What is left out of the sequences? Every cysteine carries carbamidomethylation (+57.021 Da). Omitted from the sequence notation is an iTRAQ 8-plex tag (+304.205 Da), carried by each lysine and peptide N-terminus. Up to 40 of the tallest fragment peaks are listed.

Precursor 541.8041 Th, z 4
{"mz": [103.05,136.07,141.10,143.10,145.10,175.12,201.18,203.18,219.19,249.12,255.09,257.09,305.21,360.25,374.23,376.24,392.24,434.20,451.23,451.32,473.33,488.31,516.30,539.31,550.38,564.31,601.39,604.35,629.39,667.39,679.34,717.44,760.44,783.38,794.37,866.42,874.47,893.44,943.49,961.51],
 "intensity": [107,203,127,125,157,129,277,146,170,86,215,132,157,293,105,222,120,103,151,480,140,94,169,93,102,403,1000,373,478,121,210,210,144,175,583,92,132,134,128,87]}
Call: SFEDTIAQGITFVK
How sure: 90%
Theoretical neutral mass: 2163.2037 Da
Share of listed intensity explained: 15%
From protein: Thioredoxin domain-containing protein 5 (Txndc5, Q91W90)
Residues: 316-329
Organism: Mus musculus
Stretches of unproven order: E3-D4, T5-F12
Matched peaks: 451.32 y1, 550.38 y2, 392.24 b1, 539.31 b2, 783.38 b4, 866.42 b5-H2O, 305.21 whole tag

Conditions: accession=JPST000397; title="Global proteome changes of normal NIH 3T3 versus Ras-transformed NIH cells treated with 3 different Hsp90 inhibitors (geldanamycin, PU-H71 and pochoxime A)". The sample was sourced from Mus musculus. Sample details: material: cultured fibroblast cells; time: 24 h treatment; medium: DMEM with 10% fetal bovine serum; mixed in run: normal NIH-3T3 and Ras-transformed NIH-3T3 cells treated with vehicle (DMSO), geldanamycin, PU-H71 or pochoxime A. Proteins were cut into peptides with trypsin. Spectra were acquired on TripleTOF 5600.